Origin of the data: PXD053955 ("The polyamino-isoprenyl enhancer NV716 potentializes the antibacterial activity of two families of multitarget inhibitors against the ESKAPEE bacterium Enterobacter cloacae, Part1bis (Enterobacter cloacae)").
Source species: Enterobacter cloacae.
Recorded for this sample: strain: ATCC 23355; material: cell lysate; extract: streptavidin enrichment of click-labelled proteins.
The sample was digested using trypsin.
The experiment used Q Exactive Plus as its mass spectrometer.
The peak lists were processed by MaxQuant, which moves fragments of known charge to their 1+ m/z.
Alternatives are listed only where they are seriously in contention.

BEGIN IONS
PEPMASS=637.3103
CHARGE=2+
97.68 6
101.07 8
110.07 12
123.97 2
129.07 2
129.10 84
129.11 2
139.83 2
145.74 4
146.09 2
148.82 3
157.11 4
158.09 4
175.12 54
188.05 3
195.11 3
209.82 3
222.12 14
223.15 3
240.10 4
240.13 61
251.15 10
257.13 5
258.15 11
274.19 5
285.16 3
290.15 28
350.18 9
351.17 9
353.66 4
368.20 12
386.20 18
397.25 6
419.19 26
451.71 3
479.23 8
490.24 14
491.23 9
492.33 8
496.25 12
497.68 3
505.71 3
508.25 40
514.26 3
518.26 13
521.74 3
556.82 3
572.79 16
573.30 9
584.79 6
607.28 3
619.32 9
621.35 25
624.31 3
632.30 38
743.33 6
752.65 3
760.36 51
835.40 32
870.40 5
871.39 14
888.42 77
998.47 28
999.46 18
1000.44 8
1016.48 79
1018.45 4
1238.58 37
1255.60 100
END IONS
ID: EKQQQNVEDR [0.99]
PTMs: none; Formula: C50H84N18O21; Precursor error: +0.2 ppm; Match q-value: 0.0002; Measured neutral mass: 1272.606 Da; Order not shown by the fragments: none
Fragment assignments: 101.07 = imm(Q), 129.11 = imm(R), 157.11 = y1-H2O, 158.09 = y1-NH3, 175.12 = y1, 240.13 = b2-H2O, 257.13 = int(QQ), 258.15 = b2, 290.15 = y2, 368.20 = b3-H2O, 386.20 = b3, 419.19 = y3, 496.25 = b4-H2O, 514.26 = b4, 518.26 = y4, 572.79 = y9 2+, 624.31 = b5-H2O, 632.30 = y5, 743.33 = y6-NH3, 760.36 = y6, 871.39 = y7-NH3, 888.42 = y7, 998.47 = y8-H2O, 999.46 = y8-NH3, 1016.48 = y8